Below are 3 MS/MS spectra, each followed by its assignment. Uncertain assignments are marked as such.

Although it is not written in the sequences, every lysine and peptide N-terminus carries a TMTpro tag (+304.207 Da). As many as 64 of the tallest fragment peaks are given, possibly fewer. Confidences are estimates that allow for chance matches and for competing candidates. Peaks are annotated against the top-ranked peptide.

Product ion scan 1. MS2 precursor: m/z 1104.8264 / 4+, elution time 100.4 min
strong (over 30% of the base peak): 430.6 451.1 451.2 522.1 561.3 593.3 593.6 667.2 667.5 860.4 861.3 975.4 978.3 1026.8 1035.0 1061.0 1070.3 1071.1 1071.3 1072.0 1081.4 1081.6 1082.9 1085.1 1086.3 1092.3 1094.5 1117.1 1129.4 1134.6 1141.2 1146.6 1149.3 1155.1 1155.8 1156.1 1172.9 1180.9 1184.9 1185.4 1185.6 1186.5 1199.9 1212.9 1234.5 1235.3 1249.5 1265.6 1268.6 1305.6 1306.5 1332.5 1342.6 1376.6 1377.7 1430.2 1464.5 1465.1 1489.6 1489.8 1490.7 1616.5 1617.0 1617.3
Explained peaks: y1 +K at 451.1, y2 +A at 522.1, y5 +PQL at 860.4, y6 +D at 975.4, y8 +PL at 1185.4, y9 +F at 1332.5, y24++ at 1464.5, b8 at 1234.5, b9 +A at 1305.6, b10 +A at 1376.6, b11 +L at 1489.8, b27++ at 1616.5, y5 13C at 861.3, b9 13C at 1306.5, b10 13C at 1377.7, b11 13C at 1490.7
Peptide call: ALELLNYLAALNDDGDLTELGSM[Oxidation]MAEFPLDPQLAK (0.45); or ALELLNYLAALNDDGDLTELGSMM[Oxidation]AEFPLDPQLAK (0.40)
These differ only in where the modification sits.
Species: Homo sapiens

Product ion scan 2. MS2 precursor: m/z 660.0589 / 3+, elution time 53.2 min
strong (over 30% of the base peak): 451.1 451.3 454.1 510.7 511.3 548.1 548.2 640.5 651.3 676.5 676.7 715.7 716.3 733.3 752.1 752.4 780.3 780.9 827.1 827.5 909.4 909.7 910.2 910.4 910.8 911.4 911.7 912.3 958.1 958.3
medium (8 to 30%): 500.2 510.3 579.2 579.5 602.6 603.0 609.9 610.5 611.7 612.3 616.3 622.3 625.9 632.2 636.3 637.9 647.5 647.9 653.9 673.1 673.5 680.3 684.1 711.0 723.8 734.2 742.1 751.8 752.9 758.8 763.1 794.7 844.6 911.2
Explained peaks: y4 at 548.1, y8 at 958.1, b4++ at 510.7, b6++ +PT at 609.9, b8++ +PD at 715.7, b9++ +E at 780.9
Peptide call: KGLLPTPDEFPR (0.90)
Bonds covered: 4 of 11; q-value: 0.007; Species: Homo sapiens

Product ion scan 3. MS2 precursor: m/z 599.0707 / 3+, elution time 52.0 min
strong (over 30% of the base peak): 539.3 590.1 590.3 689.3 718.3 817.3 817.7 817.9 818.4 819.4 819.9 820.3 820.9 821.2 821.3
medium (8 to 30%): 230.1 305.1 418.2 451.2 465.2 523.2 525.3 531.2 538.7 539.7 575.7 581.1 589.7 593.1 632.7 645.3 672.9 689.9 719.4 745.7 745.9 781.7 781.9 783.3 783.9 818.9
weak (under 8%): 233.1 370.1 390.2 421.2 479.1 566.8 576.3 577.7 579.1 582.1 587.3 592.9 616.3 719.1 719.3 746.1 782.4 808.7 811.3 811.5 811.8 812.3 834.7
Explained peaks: y1 +K at 451.2, y4 +PGL at 718.3, y7++ +LNK at 689.3, b1 +L at 418.2, b3 +LN at 645.3, b4++ +K at 539.3, b6++ +PG at 616.3, b7++ +L at 672.9, b2 or b4-NH3++ at 531.2, p-H2O+++ at 593.1
Peptide call: LLNKPGLK (0.40); or ILNKPGLK (0.40); or other (0.20)
I/L variants: identical fragment masses.

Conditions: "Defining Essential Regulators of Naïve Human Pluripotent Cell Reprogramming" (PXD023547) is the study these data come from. Source species: Homo sapiens. Sample details: material: pluripotent stem cell chromatin; extract: anti-PCGF3+5 chromatin immunoprecipitation (RIME). Enzyme: trypsin. Spectra were acquired by CID fragmentation; the instrument was Orbitrap Fusion Lumos. Low-resolution MS/MS; allow 0.5 m/z on fragment masses.